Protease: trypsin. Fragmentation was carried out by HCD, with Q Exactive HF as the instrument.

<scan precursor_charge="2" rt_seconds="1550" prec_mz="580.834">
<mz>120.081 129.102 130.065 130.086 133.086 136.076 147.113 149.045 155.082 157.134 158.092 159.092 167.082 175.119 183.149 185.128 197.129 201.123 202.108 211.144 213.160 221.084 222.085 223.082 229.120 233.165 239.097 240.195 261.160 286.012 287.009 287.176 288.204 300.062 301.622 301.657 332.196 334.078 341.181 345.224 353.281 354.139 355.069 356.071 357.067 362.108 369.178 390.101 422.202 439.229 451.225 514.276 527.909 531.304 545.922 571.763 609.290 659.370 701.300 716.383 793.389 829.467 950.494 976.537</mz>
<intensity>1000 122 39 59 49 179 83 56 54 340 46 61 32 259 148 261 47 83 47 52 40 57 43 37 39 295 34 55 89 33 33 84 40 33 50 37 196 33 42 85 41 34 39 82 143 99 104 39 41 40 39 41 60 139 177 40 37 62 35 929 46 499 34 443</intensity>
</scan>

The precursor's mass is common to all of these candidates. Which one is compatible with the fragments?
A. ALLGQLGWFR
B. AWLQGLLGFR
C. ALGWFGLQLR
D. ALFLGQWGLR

Option D, ALFLGQWGLR. The b and y ion matches total 3 for A, 1 for B, 4 for C and 9 for D.

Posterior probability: 99%
Labelled peaks:
120.08: imm F
157.13: a2+
158.09: y1-NH3+
159.09: imm W
175.12: y1+
185.13: b2+
233.17: internal LF-CO
261.16: internal LF
288.20: y2+
332.20: b3+
345.22: y3+
514.28: y4-NH3+
531.30: y4+
716.38: y6+
829.47: y7+
976.54: y8+